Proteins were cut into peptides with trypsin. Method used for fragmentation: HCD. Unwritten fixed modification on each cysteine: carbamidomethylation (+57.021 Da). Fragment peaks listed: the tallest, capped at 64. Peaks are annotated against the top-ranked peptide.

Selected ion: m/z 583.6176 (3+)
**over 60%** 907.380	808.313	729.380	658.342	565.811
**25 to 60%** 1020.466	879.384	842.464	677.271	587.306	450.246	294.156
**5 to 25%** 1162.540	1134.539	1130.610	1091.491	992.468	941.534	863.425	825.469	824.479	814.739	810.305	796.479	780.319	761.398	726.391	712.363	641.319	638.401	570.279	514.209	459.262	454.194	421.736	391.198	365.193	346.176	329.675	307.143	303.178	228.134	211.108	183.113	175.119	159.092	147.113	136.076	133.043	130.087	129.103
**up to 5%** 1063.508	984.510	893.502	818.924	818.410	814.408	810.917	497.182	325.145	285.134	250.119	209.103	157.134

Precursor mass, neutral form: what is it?
Result 1747.831 Da; calc: (m/z − 1.00728) × 3.

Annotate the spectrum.
175.119	y1
303.178	y2
450.246	y3
587.306	y4
294.156	y4++
658.342	y5
329.675	y5++
729.380	y6
365.193	y6++
842.464	y7
421.736	y7++
941.534	y8
514.209	b4
677.271	b5
808.313	b6
907.380	b7
454.194	b7++
1020.466	b8
1162.540	b10
570.279	y4-NH3
641.319	y5-NH3
497.182	b4-NH3
780.319	a6
879.384	a7
992.468	a8
1134.539	a10
209.103	internal-AH
285.134	internal-HF
136.076	immonium Y

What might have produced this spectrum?
  [Gln->pyro-Glu]-QMRDYMVLAAHFQR | near certain

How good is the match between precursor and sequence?
The error is +1.3 ppm, given a calculated m/z of 583.6168.